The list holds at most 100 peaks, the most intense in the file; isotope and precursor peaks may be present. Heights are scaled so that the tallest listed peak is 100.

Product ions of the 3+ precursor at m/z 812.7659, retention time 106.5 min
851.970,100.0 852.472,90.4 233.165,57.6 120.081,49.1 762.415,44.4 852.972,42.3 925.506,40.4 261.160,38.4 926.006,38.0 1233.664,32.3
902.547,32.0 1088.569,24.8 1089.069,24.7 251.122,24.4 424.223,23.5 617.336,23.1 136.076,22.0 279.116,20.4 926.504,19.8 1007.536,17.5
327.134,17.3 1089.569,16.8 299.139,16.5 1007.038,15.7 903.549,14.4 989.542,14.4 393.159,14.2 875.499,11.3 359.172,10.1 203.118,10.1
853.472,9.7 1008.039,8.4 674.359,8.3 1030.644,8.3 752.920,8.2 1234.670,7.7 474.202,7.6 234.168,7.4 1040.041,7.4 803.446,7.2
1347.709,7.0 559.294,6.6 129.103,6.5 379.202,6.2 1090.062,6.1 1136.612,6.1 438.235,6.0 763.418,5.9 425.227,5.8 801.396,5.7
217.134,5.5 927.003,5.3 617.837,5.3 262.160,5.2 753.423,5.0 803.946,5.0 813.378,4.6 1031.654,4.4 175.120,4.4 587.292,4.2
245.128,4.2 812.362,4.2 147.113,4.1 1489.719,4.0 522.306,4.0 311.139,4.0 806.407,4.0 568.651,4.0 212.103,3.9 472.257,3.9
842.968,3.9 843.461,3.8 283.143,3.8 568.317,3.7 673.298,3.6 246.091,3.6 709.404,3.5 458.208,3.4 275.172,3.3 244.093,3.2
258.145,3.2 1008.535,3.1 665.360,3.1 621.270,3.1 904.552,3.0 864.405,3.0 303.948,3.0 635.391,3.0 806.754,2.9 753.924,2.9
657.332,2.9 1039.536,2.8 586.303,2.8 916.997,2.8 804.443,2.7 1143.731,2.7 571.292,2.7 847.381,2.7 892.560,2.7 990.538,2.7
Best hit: FIYYFPTSGGC[+57.0215]IKPGIIFISR [99%]
Modified residues: carbamidomethylation on C11
Monoisotopic mass: 2435.2712 Da
Mass error: +1.9 ppm
Share of listed intensity explained: 69%
Bonds covered: 13 of 20
Organism: Mus musculus
Observed mass: 2435.276 Da
Fragment annotation:
  175.120 y1
  522.306 y4
  635.391 y5
  902.547 y8
  1030.644 y9
  1143.731 y10
  709.404 y13^2+
  752.920 y14^2+
  803.446 y15^2+
  851.970 y16^2+
  925.506 y17^2+
  1007.038 y18^2+
  1088.569 y19^2+
  261.160 b2
  424.223 b3
  587.292 b4
  245.128 y2-NH3
  842.968 y16-H2O^2+
  916.997 y17-NH3^2+
  233.165 a2
  559.294 a4
  283.143 YF-CO internal
  299.139 YY-CO internal
  311.139 YF internal
  327.134 YY internal
  474.202 YYF internal
  120.081 imm(F)
  136.076 imm(Y)
  234.168 a2 13C
  262.160 b2 13C
  425.227 b3 13C
  753.423 y14^2+ 13C
  753.924 y14^2+ 13C2
  803.946 y15^2+ 13C
  804.443 y15^2+ 13C2
  852.472 y16^2+ 13C
  852.972 y16^2+ 13C2
  853.472 y16^2+ 13C3
  903.549 y8 13C
  904.552 y8 13C2
  926.006 y17^2+ 13C
  926.504 y17^2+ 13C2
  927.003 y17^2+ 13C3
  1007.536 y18^2+ 13C
  1008.039 y18^2+ 13C2
  1008.535 y18^2+ 13C3
  1031.654 y9 13C
  1089.069 y19^2+ 13C
  1089.569 y19^2+ 13C2
  1090.062 y19^2+ 13C3
Looks chimeric with: FMNPFNLPNLYQK (2+), giving y1 147.113, y2 275.172, b2 279.116, b3 393.159, y3 438.235, y5 665.360, y6 762.415, b7 864.405, y7 875.499, y8 989.542, y9 1136.612, y10 1233.664, y11 1347.709

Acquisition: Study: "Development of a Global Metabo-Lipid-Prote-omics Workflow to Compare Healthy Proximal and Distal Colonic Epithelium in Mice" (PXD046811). Sample source (organism): Mus musculus. The sample: genotype: wild type; health: healthy. The enzyme used for digestion was trypsin. The measurements used Q Exactive HF-X as the mass spectrometer and HCD for fragmentation.